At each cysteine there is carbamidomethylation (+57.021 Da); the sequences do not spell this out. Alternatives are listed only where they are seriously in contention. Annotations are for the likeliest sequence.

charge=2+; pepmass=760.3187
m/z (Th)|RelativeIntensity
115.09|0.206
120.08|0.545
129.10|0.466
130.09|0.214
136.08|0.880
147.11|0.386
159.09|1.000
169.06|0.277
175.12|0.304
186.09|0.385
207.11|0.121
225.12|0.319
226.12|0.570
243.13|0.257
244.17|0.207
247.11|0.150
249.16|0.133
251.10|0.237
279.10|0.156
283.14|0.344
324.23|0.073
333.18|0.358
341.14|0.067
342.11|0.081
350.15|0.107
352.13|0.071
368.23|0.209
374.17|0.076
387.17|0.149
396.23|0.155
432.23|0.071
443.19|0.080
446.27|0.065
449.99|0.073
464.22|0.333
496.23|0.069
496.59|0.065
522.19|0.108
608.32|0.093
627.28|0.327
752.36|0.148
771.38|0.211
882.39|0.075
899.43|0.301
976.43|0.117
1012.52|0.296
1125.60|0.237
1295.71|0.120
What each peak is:
m/z 147.11: y1
m/z 333.18: y3
m/z 464.22: y4
m/z 627.28: y5
m/z 976.43: y7
m/z 186.09: b2
m/z 129.10: y1-H2O
m/z 130.09: y1-NH3
m/z 169.06: b2-NH3
m/z 352.13: int. YMG
m/z 136.08: immonium Y
m/z 159.09: immonium W
Possible peptides: {"GQWGDYWYMGEK": 0.99}
Calculated monoisotopic mass: 1518.6238 Da
Mass error: -0.6 ppm
Bonds covered: 6 of 11
Stretches of unproven order: G1-Q2, W3-D5, Y6-W7, G10-E11

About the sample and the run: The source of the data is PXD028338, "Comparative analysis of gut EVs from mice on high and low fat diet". The sample under study is from Mus musculus. The sample: material: small intestine-derived extracellular vesicles; treatment: high-fat diet; extract: ultracentrifugation and sucrose cushion EV pellet. Digestion enzyme: trypsin. Run on Q Exactive HF.